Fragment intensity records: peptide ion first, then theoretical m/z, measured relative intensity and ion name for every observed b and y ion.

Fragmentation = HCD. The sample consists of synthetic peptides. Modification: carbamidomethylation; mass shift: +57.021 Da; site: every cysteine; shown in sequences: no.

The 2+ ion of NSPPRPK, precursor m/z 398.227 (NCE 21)
202.082|0.37 [b2]
244.166|0.02 [y2]
297.690|1.00 [y5^2]
299.135|0.03 [b3]
341.206|0.18 [y6^2]
497.319|0.17 [y4]
594.372|0.86 [y5]
681.404|0.02 [y6]

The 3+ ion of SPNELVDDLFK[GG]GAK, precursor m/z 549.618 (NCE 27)
147.113|0.13 [y1]
185.092|0.09 [b2]
218.150|0.04 [y2]
275.171|0.38 [y3]
299.135|0.03 [b3]
332.692|0.21 [y5^2]
389.235|0.13 [y6^2]
428.178|0.18 [b4]
446.748|0.06 [y7^2]
504.261|0.08 [y8^2]
517.309|0.60 [y4]
541.262|0.40 [b5]
553.796|0.07 [y9^2]
610.338|0.06 [y10^2]
640.330|0.23 [b6]
664.378|1.00 [y5]
674.859|0.05 [y11^2]
731.880|0.07 [y12^2]
755.357|0.14 [b7]
777.462|0.16 [y6]
780.407|0.04 [y13^2]
870.384|0.69 [b8]
892.489|0.12 [y7]
983.468|0.16 [b9]
1007.516|0.24 [y8]
1106.584|0.05 [y9]
1130.536|0.02 [b10]
1219.668|0.02 [y10]

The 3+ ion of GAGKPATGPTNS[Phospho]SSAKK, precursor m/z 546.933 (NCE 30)
129.066|0.21 [b2]
147.113|0.16 [y1]
186.087|0.02 [b3]
275.208|0.06 [y2]
314.182|0.12 [b4]
320.674|0.03 [b8^2]
369.201|0.05 [b9^2]
401.179|0.04 [y7^2]
419.725|0.11 [b10^2]
433.277|0.07 [y4]
476.746|0.04 [b11^2]
482.272|0.15 [b6]
500.229|0.27 [y9^2]
528.740|0.16 [y10^2]
579.264|0.06 [y11^2]
583.320|0.28 [b7]
640.341|1.00 [b8]
663.308|0.75 [y13^2]
687.307|0.12 [y6]
727.356|0.04 [y14^2]
755.867|0.31 [y15^2]
801.350|0.29 [y7]
838.442|0.15 [b10]
902.398|0.23 [y8]
952.485|0.05 [b11]
999.451|0.07 [y9]
1056.472|0.05 [y10]
1157.520|0.04 [y11]

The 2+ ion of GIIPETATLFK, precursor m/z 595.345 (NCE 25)
171.113|0.12 [b2]
284.197|0.16 [b3]
453.750|1.00 [y8^2]
510.292|0.24 [b5]
680.398|0.03 [y6]
809.440|0.03 [y7]
906.493|0.88 [y8]
1019.577|0.04 [y9]

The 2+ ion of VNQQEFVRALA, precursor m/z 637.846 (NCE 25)
203.139|0.23 [y2]
214.119|0.39 [b2]
342.177|0.28 [b3]
430.277|0.60 [y4]
501.262|0.28 [b8^2]
529.346|0.19 [y5]
531.291|0.36 [y9^2]
536.780|1.00 [b9^2]
588.312|0.12 [y10^2]
593.322|0.44 [b10^2]
676.414|0.47 [y6]
805.457|0.48 [y7]
933.515|0.53 [y8]
1001.516|0.17 [b8]
1061.574|0.30 [y9]
1072.553|0.27 [b9]

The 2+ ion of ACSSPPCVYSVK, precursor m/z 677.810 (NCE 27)
147.113|0.03 [y1]
232.075|0.46 [b2]
246.181|0.01 [y2]
319.107|0.09 [b3]
333.213|0.05 [y3]
406.139|0.05 [b4]
426.718|0.01 [y7^2]
475.244|0.40 [y8^2]
496.277|0.07 [y4]
518.760|0.03 [y9^2]
595.345|0.02 [y5]
642.292|0.04 [y11^2]
755.376|0.02 [y6]
852.428|0.20 [y7]
949.481|1.00 [y8]
1036.513|0.24 [y9]
1123.545|0.66 [y10]

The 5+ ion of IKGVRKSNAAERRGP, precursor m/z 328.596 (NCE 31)
116.071|0.07 [y1]
173.092|0.10 [y2]
243.151|0.30 [y4^2]
307.672|0.05 [y5^2]
329.193|0.11 [y3]
343.191|0.15 [y6^2]
378.709|0.35 [y7^2]
414.566|0.05 [y11^3]
435.731|0.13 [y8^2]
447.588|0.06 [y12^3]
466.596|1.00 [y13^3]
479.247|0.09 [y9^2]
543.294|0.13 [y10^2]

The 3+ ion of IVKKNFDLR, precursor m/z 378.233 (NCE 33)
175.119|0.16 [y1]
213.160|0.02 [b2]
288.203|1.00 [y2]
396.722|0.09 [y6^2]
403.230|0.09 [y3]
460.769|0.24 [y7^2]
510.303|0.07 [y8^2]
550.298|0.11 [y4]
664.341|0.53 [y5]
792.436|0.62 [y6]
920.531|0.04 [y7]

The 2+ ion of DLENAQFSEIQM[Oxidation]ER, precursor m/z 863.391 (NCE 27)
175.119|0.08 [y1]
229.118|0.27 [b2]
304.162|0.10 [y2]
358.161|0.19 [b3]
451.197|0.22 [y3]
472.204|0.16 [b4]
543.241|0.54 [b5]
579.255|0.47 [y4]
592.274|0.04 [y9^2]
627.793|0.02 [y10^2]
671.299|0.12 [b6]
684.814|0.04 [y11^2]
692.340|0.31 [y5]
749.336|0.04 [y12^2]
818.368|0.15 [b7]
821.382|0.26 [y6]
905.400|0.03 [b8]
908.414|0.89 [y7]
1034.443|0.03 [b9]
1055.483|1.00 [y8]
1147.527|0.03 [b10]
1183.541|0.59 [y9]
1254.578|0.26 [y10]
1368.621|0.19 [y11]
1497.664|0.04 [y12]

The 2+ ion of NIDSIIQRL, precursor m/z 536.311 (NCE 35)
132.102|0.02 [y1]
228.134|0.15 [b2]
288.203|0.05 [y2]
343.161|0.04 [b3]
416.262|0.12 [y3]
430.193|0.03 [b4]
529.346|0.28 [y4]
642.430|0.09 [y5]
729.462|0.36 [y6]
844.489|1.00 [y7]
957.573|0.02 [y8]

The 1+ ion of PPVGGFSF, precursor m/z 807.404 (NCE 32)
195.113|0.20 [b2]
253.118|0.20 [y2]
294.181|0.62 [b3]
351.203|0.27 [b4]
400.187|0.07 [y3]
408.224|0.24 [b5]
514.230|0.07 [y5]
555.293|0.50 [b6]
613.298|0.07 [y6]
642.325|0.29 [b7]
710.351|1.00 [y7]

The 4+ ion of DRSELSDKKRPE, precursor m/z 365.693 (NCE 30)
245.113|0.19 [y2]
272.135|0.35 [b2]
329.206|0.46 [y5^2]
359.167|0.24 [b3]
386.719|0.15 [y6^2]
401.214|0.19 [y3]
430.235|1.00 [y7^2]
486.777|0.42 [y8^2]
488.210|0.55 [b4]
529.309|0.45 [y4]
657.404|0.10 [y5]
772.431|0.11 [y6]
859.463|0.11 [y7]

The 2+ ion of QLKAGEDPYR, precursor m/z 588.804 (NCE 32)
175.119|0.11 [y1]
242.150|0.06 [b2]
435.235|1.00 [y3]
441.282|0.03 [b4]
468.233|0.20 [y8^2]
524.775|0.03 [y9^2]
550.262|0.08 [y4]
679.305|0.03 [y5]
736.326|0.34 [y6]
742.373|0.04 [b7]
807.363|0.51 [y7]
935.458|0.34 [y8]
1048.542|0.02 [y9]

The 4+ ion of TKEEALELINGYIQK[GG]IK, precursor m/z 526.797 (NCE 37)
147.113|0.52 [y1]
230.150|0.24 [b2]
260.197|0.32 [y2]
336.682|0.07 [b6^2]
359.193|0.15 [b3]
401.203|0.06 [b7^2]
453.774|0.06 [y6^2]
457.745|0.06 [b8^2]
482.285|0.09 [y7^2]
488.235|0.23 [b4]
502.335|0.98 [y3]
539.306|0.12 [y8^2]
559.272|0.94 [b5]
571.309|0.05 [b10^2]
595.848|0.06 [y9^2]
630.393|1.00 [y4]
672.356|0.52 [b6]
743.477|0.95 [y5]
801.399|0.63 [b7]
906.541|0.25 [y6]
914.483|0.49 [b8]
963.562|0.69 [y7]
1027.567|0.07 [b9]
1077.605|0.61 [y8]
1190.689|0.07 [y9]